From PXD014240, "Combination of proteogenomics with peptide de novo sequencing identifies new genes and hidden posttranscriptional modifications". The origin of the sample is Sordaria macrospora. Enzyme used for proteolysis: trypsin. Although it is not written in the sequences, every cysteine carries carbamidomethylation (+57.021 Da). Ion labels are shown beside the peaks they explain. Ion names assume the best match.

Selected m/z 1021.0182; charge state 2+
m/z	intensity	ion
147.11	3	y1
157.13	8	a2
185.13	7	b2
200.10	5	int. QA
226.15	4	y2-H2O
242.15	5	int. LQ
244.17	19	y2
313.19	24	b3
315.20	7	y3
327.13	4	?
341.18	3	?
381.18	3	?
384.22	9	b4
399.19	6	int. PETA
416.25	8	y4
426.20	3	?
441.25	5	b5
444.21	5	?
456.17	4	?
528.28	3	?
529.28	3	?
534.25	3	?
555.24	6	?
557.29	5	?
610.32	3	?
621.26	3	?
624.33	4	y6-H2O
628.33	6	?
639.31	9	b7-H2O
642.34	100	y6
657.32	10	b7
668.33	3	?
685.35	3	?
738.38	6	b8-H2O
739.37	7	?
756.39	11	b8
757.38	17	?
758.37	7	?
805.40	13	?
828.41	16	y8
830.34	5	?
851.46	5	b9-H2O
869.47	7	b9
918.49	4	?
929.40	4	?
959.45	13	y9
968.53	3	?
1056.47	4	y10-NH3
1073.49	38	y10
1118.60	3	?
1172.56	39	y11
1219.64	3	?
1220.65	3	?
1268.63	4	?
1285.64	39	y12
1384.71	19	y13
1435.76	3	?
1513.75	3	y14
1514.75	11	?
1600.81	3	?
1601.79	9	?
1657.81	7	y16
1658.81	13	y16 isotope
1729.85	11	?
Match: ALQAGSEVIVNMADPETAPK
How sure: high, 99%
Formula: C87H145N23O31S
Theoretical neutral mass: 2040.0198 Da
Precursor error: +1.0 ppm
Backbone bonds with an ion: 16 of 19
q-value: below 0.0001
From protein: Minor extracellular protease vpr (SMACR_06677, A0A8S8ZWB8)
Position in protein: 451-470
Protein's organism: Sordaria macrospora
Stretches of unproven order: A1-L2, A13-D14, P15-E16
Likely co-fragmented peptide: YGLSGESQTSLIGTLSDGQK (2+), giving y5 534.25, y8 805.40, y9 918.49, y11 1118.60